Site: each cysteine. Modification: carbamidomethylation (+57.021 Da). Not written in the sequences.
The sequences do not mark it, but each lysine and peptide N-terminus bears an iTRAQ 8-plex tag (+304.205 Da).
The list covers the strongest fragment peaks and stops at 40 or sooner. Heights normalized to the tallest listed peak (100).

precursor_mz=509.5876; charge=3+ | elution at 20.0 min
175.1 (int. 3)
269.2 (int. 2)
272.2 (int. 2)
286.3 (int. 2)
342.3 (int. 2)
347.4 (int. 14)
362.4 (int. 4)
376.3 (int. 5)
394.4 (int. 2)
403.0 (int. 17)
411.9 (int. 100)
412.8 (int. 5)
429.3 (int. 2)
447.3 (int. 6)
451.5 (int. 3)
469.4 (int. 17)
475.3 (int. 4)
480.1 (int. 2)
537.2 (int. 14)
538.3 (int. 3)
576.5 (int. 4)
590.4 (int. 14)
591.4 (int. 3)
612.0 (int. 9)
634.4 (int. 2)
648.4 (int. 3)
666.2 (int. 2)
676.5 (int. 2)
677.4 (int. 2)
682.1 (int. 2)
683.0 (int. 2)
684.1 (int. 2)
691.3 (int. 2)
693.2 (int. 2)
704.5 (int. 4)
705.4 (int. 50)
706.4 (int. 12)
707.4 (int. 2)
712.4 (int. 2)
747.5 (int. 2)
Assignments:
* 411.9 = y6(2+)
* 705.4 = b4
* 469.4 = y7(2+)
* 403.0 = y6-H2O(2+)
* 590.4 = b3
* 537.2 = y4
* 347.4 = y5(2+)
* 706.4 = b4 isotope
* 447.3 = a2
* 475.3 = b2
* 362.4 = b1
* 175.1 = y1
* 538.3 = y4 isotope
* 591.4 = b3 isotope
Top hit: GLDDERGSW[+31.9898]R 0.90
Mods: dioxidation on W9
Formula: C56[13C]7H99N20[15N]O23
Precursor error: -1.2 ppm
Intensity explained: 79%
Cleavages seen: 7 of 9
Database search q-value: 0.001
Protein match: Eukaryotic translation initiation factor 3 subunit A (Eif3a, Q1JU68)
Residues the ladder does not order: G7-W9

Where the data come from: Sample organism: Rattus rattus. Experimental condition: material: INS-1E insulinoma cells; strain: INS-1E. The digest was prepared with trypsin. Fragmentation by CID; spectra measured on LTQ Orbitrap Velos. Low-resolution MS/MS; allow 0.5 m/z on fragment masses.